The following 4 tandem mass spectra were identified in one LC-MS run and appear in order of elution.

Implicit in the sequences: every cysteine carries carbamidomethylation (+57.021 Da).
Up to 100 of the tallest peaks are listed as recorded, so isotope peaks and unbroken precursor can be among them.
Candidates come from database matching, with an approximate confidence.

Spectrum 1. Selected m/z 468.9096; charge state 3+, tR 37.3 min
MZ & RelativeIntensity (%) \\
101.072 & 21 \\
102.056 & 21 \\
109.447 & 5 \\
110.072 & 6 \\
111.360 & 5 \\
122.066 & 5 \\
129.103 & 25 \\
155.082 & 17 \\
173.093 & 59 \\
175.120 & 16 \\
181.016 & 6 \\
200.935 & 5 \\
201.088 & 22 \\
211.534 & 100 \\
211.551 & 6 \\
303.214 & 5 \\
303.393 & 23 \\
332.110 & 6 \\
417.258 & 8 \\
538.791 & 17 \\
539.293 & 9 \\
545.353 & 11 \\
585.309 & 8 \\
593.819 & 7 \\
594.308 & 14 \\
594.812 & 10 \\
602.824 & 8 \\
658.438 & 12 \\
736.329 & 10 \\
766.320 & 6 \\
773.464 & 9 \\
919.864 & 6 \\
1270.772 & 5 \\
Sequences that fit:
1. AEQSTDDLKNKR [very high]
Elemental formula: C56H97N19O23
Calculated monoisotopic mass: 1403.7005 Da
Share of listed intensity explained: 52%
Protein's organism: Drosophila melanogaster
Order not shown by the fragments: A1-E2, S4-D6
Peaks accounted for: immonium Q (101.072), immonium E (102.056), a(2) (173.093), y(1) (175.120), b(2) (201.088), y(2) (303.214), int(TDD) (332.110), y(3) (417.258), y(9)^2 (538.791), y(9)^2+i (539.293), y(4) (545.353), y(10)-18^2 (593.819), y(10)-17^2 (594.308), y(10)-17^2+i (594.812), y(10)^2 (602.824), y(5) (658.438), y(6) (773.464)

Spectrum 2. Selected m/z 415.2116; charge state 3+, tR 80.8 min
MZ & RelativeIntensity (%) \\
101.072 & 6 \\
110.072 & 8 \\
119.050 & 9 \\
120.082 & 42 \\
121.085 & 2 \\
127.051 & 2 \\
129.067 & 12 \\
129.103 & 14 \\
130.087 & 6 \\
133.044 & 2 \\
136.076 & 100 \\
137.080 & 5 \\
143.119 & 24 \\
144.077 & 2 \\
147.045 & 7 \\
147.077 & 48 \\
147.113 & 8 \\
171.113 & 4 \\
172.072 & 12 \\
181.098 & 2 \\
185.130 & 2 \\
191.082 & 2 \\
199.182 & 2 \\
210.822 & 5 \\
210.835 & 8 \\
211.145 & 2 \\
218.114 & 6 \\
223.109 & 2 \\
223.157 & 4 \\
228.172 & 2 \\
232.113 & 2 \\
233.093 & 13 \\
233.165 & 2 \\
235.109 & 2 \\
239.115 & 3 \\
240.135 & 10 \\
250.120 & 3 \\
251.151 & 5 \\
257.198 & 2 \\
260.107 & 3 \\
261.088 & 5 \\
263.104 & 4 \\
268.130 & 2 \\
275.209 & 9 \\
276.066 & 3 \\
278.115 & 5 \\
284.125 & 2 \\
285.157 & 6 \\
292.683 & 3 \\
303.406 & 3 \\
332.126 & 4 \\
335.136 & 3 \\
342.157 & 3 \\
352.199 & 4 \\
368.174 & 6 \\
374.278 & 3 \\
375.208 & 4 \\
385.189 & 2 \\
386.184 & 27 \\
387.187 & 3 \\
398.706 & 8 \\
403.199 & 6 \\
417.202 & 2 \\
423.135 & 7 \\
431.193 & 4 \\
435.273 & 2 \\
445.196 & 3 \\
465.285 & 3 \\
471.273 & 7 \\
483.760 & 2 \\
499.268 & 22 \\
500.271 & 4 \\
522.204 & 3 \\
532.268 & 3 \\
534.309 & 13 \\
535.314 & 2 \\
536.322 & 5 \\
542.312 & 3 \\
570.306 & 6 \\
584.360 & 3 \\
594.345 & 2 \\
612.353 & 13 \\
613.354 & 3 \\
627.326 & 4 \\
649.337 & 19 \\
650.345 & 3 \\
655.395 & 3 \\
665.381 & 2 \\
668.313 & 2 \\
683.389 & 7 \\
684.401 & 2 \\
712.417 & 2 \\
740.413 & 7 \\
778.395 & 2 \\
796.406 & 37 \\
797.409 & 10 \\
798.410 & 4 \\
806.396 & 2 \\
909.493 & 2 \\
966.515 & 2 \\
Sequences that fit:
1. YNGIFDCVKK [very high]
Elemental formula: C56H86N14O16S
Calculated monoisotopic mass: 1242.6067 Da
Share of listed intensity explained: 47%
Protein's organism: Drosophila melanogaster
Order not shown by the fragments: Y1-N2
Peaks accounted for: immonium F (120.082), immonium F+i (121.085), y(1)-18 (129.103), y(1)-17 (130.087), immonium C(cam) (133.044), immonium Y (136.076), immonium Y+i (137.080), y(1) (147.113), a(2) (250.120), y(2)-18 (257.198), b(2)-18 (260.107), b(2)-17 (261.088), y(2) (275.209), b(2) (278.115), int(NGI) (285.157), b(3) (335.136), y(3) (374.278), y(6)^2 (398.706), int(FDC) (423.135), b(4)-17 (431.193), y(8)^2 (483.760), int(FDCV) (522.204), y(9)-17^2 (532.268), y(4) (534.309), y(4)+i (535.314), y(5) (649.337), y(5)+i (650.345), y(6)-18 (778.395), y(6) (796.406), y(6)+i (797.409), y(6)+2i (798.410), y(7) (909.493), y(8) (966.515)

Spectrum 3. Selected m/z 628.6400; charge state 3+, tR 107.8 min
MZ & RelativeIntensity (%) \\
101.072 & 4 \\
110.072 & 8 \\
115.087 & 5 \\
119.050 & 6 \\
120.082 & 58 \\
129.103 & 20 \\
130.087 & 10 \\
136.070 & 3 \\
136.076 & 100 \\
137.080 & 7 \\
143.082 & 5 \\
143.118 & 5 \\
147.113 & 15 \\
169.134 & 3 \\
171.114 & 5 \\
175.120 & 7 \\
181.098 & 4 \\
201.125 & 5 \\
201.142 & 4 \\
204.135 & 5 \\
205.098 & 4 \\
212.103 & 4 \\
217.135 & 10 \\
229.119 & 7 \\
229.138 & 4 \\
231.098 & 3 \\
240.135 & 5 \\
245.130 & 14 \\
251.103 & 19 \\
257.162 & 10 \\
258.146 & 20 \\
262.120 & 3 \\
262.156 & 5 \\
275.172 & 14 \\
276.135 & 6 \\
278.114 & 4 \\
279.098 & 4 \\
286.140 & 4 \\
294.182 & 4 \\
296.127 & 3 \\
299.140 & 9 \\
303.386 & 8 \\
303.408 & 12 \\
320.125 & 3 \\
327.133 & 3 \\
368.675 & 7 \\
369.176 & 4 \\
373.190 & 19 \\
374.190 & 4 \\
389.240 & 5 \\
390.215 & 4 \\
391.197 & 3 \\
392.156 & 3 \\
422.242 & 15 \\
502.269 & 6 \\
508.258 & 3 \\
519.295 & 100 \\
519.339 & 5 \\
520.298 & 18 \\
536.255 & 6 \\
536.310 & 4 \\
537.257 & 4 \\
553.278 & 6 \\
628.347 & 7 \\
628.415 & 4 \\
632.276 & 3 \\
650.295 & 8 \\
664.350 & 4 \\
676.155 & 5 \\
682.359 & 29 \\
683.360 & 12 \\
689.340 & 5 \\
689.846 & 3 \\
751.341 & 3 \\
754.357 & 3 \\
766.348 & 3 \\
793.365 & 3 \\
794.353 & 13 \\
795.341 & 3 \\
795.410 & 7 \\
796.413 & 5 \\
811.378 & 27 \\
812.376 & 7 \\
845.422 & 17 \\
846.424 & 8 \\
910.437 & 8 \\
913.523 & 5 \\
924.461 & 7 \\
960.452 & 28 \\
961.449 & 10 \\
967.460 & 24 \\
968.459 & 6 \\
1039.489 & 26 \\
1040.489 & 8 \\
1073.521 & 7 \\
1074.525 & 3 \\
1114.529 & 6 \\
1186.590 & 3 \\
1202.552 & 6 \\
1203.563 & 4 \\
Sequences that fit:
1. KFNYNSGLDYYPFQK [very high]
Elemental formula: C90H122N20O25
Calculated monoisotopic mass: 1882.8890 Da
Share of listed intensity explained: 76%
Protein's organism: Drosophila melanogaster
Order not shown by the fragments: K1-N3, N5-S6
Peaks accounted for: immonium Q (101.072), immonium F (120.082), y(1)-18 (129.103), y(1)-17 (130.087), immonium Y (136.076), immonium Y+i (137.080), int(GL-28) (143.118), y(1) (147.113), int(GL) (171.114), int(LD-28) (201.125), int(PF-28) (217.135), int(LD) (229.119), int(PF) (245.130), int(DY-28) (251.103), y(2)-18 (257.162), y(2)-17 (258.146), int(FN) (262.120), y(2) (275.172), int(FQ) (276.135), int(NY) (278.114), int(DY) (279.098), int(GLD) (286.140), int(YY-28) (299.140), int(YY) (327.133), b(6)-18^2 (368.675), b(6)-18^2+i (369.176), b(3)-17 (373.190), b(3)-17+i (374.190), b(3) (390.215), int(NYN) (392.156), y(3) (422.242), y(4)-17 (502.269), y(4) (519.295), y(4)+i (520.298), b(4)-17 (536.255), b(4)-17+i (537.257), b(4) (553.278), b(5)-17 (650.295), y(5) (682.359), y(5)+i (683.360), b(6) (754.357), b(7)-18 (793.365), b(7)-17 (794.353), b(7) (811.378), b(7)+i (812.376), y(6) (845.422), y(6)+i (846.424), b(8) (924.461), y(7) (960.452), y(7)+i (961.449), b(9) (1039.489), b(9)+i (1040.489), b(10) (1202.552), b(10)+i (1203.563)

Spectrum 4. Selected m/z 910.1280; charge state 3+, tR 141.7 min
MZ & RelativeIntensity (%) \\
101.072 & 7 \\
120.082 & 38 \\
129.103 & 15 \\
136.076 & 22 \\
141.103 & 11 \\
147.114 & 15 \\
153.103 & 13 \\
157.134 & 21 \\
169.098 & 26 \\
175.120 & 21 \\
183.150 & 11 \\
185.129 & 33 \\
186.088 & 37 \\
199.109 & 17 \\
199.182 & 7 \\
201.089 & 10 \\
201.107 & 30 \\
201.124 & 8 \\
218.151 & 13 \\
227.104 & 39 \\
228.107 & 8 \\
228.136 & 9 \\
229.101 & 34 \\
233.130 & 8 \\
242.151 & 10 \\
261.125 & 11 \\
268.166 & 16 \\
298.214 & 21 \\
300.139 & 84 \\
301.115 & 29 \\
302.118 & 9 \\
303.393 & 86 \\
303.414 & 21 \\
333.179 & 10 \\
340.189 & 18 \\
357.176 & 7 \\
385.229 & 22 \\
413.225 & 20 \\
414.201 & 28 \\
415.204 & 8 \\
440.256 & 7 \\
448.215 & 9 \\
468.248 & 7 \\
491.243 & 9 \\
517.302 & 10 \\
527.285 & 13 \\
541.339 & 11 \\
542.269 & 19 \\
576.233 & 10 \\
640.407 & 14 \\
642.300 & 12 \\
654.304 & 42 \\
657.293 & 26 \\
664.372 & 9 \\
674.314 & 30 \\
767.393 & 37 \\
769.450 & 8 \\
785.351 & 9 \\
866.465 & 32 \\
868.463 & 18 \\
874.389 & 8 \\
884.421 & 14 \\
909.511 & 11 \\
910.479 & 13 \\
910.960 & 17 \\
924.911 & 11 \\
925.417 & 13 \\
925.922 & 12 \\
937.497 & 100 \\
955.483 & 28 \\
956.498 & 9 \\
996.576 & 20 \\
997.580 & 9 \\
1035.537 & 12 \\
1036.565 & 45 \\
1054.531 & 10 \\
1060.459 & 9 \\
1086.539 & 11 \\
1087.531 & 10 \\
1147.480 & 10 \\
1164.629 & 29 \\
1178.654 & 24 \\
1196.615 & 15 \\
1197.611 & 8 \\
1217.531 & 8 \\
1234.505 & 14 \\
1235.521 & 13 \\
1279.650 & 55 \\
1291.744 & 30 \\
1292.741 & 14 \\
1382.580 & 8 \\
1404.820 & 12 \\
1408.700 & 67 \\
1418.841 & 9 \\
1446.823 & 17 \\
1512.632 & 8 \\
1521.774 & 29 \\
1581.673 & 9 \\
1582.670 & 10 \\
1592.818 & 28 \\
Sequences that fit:
1. KDALLVEINPYAEDAMSGFFALDAK [very high]
Elemental formula: C124H190N28O39S
Calculated monoisotopic mass: 2727.3466 Da
Share of listed intensity explained: 17%
Protein's organism: Drosophila melanogaster
Order not shown by the fragments: K1-L5, I8-N9, P10-A15, G18-F19, A21-L22
Peaks accounted for: immonium F (120.082), y(1)-18 (129.103), immonium Y (136.076), y(1) (147.114), y(2)-17 (201.124), y(2) (218.151), b(2)-17 (227.104), b(2)-17+i (228.107), y(3) (333.179), b(7)^2 (385.229), y(5) (517.302), b(5) (541.339), b(6) (640.407), y(6) (664.372), b(7) (769.450), y(8) (868.463), y(9) (955.483), b(9) (996.576), b(9)+i (997.580), y(10) (1086.539)
Apparently also in the isolation window: LALLSTFRPDFLAPELPAVAEFSSGETMGHSADR/4 at m/z 908.96, with y(1) (175.120), b(2) (185.129), b(3) (298.214), y(4) (448.215), y(6) (642.300), y(8) (874.389), y(10) (1060.459), y(11) (1147.480), y(15) (1581.673)

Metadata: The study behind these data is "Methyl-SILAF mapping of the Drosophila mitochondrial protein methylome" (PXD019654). Taxonomy: Drosophila melanogaster. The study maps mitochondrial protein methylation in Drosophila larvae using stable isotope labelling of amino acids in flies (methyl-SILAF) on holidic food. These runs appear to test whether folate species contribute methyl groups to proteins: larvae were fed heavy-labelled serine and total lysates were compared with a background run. Protein cleavage by trypsin. Fragmented by HCD.